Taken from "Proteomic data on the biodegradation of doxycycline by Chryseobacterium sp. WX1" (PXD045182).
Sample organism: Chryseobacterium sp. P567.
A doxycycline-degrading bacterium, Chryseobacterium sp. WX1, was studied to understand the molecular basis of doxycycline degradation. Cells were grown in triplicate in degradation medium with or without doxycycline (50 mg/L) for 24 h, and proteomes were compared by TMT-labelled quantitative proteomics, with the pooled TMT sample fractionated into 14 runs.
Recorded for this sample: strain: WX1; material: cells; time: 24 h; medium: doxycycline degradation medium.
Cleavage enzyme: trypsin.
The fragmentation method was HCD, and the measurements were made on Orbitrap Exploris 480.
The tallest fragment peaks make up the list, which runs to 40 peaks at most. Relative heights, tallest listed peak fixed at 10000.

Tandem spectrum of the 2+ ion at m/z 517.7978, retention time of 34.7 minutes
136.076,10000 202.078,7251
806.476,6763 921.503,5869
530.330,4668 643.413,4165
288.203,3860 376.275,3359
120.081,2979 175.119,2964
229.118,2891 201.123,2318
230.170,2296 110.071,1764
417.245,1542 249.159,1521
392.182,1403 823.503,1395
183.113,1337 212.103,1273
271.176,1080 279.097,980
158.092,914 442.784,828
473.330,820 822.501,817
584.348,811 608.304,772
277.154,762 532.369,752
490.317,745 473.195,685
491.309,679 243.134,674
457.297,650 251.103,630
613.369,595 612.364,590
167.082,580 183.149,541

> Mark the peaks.
136.076 = Y immonium, 158.092 = y1-NH3, 175.119 = y1, 201.123 = a2, 229.118 = b2, 243.134 = internal LE, 249.159 = internal YL-CO, 251.103 = internal DY-CO, 271.176 = y2-NH3, 277.154 = internal YL, 279.097 = internal DY, 288.203 = y2, 392.182 = b3, 417.245 = y3, 530.330 = y4, 643.413 = y5, 806.476 = y6, 921.503 = y7

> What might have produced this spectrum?
IDYLLELR
Match confidence: firm, 99%